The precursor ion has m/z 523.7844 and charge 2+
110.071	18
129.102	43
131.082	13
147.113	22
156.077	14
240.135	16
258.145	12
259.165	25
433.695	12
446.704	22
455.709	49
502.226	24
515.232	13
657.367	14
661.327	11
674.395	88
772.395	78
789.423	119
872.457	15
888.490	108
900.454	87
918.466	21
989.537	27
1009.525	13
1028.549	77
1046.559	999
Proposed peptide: GTVDARTAQK
Reliability: 99%
Other possibilities: none
Monoisotopic mass: 1045.5516 Da | Error: +2.5 ppm | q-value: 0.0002 | Observed mass: 1045.554 Da
Assignments: 129.102: y1-H2O; 131.082: a2; 147.113: y1; 240.135: b3-H2O; 258.145: b3; 657.367: y6-NH3; 674.395: y6; 772.395: b8; 789.423: y7; 872.457: a9; 888.490: y8; 900.454: b9; 989.537: y9; 1046.559: parent

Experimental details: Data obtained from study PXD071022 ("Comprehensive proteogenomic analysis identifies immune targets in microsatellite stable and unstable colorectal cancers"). Organism: Homo sapiens. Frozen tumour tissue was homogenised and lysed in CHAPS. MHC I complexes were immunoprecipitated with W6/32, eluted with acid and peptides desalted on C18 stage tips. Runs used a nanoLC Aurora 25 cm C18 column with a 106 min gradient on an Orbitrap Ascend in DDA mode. Conditions of this sample: material: primary tumor tissue (colon); clinical group: colorectal adenocarcinoma; extract: HLA class I peptides (W6/32 immunoprecipitation). Sample preparation did not include digestion with a protease. Analysis was carried out on Orbitrap Ascend.